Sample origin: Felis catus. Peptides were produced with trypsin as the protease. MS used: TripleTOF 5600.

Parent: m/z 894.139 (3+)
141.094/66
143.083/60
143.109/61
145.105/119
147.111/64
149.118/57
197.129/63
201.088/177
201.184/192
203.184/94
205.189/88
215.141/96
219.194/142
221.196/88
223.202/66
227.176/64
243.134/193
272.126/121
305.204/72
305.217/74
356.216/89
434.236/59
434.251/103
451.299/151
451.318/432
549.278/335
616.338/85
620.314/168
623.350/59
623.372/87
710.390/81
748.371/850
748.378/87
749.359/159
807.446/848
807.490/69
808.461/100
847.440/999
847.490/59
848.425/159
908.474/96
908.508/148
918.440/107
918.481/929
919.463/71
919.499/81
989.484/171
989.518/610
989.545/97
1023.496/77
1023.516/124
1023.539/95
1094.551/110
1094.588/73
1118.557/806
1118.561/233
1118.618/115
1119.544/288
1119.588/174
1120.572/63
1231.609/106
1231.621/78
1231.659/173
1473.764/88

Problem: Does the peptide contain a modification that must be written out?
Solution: Yes. Present: an iTRAQ 8-plex tag on the N-terminus and an iTRAQ 8-plex tag on K20.

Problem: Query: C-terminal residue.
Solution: Lysine (K).

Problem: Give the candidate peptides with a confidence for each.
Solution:
- (itraq8)-EDAQVAAEILEIADTPSGDK(itraq8) 99%

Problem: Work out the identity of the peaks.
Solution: int IL at 227.176 | int EI at 243.134 | int EIL at 356.216 | b1 at 434.251 | y1 at 451.318 | b2 at 549.278 | b3 at 620.314 | y3 at 623.372 | y4 at 710.390 | b4 at 748.378 | y5 at 807.446 | b5 at 847.440 | y15-H2O 2+ at 908.474 | y6 at 908.508 | b6 at 918.481 | b7 at 989.518 | y7 at 1023.516 | y8 at 1094.551 | b8 at 1118.561 | b9 at 1231.659 | b11 at 1473.764

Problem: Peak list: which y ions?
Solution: y1, y3, y4, y5, y6, y7 and y8.